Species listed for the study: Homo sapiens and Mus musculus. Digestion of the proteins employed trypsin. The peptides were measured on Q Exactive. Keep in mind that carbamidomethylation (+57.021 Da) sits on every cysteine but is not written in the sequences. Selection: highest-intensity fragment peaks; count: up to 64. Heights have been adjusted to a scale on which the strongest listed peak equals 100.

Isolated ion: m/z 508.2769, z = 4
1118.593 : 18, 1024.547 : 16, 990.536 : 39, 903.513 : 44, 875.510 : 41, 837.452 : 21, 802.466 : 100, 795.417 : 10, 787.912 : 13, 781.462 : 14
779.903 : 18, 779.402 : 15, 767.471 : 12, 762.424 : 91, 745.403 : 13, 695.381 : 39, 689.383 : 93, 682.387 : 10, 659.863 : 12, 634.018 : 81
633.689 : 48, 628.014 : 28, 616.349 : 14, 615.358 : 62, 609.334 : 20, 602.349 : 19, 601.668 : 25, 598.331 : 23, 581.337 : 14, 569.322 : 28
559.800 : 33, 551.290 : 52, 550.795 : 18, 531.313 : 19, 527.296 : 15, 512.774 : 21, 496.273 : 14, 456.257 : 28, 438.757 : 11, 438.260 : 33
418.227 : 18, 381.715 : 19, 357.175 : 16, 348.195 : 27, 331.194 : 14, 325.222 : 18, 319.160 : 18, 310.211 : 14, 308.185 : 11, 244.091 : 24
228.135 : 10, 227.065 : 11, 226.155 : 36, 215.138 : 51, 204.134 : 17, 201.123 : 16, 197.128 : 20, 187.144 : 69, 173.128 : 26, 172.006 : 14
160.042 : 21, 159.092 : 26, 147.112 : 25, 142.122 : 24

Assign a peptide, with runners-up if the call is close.
MPKVQQTVQDLFGRAPSK (prob. 99%)

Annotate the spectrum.
147.112  y1
331.194  y3
615.358  y6
308.185  y6^2
762.424  y7
381.715  y7^2
875.510  y8
438.260  y8^2
990.536  y9
1118.593  y10
559.800  y10^2
609.334  y11^2
659.863  y12^2
787.912  y14^2
837.452  y15^2
633.689  y17^3
456.257  b4
598.331  y6-NH3
745.403  y7-NH3
550.795  y10-H2O^2
551.290  y10-NH3^2
779.402  y14-NH3^2
795.417  b7-H2O
325.222  int PKV
357.175  int QDL
581.337  int PKVQQ
682.387  int PKVQQT
634.018  y17^3 M+1
779.903  y14-NH3^2 M+1
Probable second peptide in the scan: LTLSALVDGK, 2+, precursor 508.80. Ions: y2 204.134, b2 215.138, y3 319.160, y4 418.227, y5 531.313, y6 602.349, y7 689.383, y8 802.466, y9 903.513